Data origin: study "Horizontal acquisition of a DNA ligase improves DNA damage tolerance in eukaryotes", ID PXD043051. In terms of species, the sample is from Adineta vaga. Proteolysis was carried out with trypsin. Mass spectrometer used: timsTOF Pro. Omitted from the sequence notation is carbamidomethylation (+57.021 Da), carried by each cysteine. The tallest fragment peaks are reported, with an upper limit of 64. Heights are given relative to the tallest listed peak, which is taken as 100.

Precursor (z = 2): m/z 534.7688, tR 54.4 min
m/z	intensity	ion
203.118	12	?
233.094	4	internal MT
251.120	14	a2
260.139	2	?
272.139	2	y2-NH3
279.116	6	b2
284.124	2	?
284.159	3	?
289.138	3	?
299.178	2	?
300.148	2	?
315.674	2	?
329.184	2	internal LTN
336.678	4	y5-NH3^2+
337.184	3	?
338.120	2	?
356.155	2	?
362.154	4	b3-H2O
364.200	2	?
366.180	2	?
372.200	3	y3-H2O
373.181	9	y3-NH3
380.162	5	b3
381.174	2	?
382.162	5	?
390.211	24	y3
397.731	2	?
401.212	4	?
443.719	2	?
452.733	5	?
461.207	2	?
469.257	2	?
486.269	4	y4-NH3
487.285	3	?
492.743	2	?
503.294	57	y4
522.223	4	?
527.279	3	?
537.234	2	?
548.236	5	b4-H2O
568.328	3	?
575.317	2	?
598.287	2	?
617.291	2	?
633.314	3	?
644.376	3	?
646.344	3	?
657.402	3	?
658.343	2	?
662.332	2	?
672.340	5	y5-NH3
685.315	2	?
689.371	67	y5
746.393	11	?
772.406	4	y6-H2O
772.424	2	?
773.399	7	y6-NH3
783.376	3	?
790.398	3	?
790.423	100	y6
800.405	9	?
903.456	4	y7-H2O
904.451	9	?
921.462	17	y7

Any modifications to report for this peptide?
No.

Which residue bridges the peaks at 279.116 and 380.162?
The gap is 101.046, which matches threonine (T), residue mass 101.048.

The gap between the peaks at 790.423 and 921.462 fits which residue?
A difference of 131.039 is observed; it matches methionine (M), residue mass 131.040.

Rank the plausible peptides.
FMTWLTNR
Conf.: very high, 99%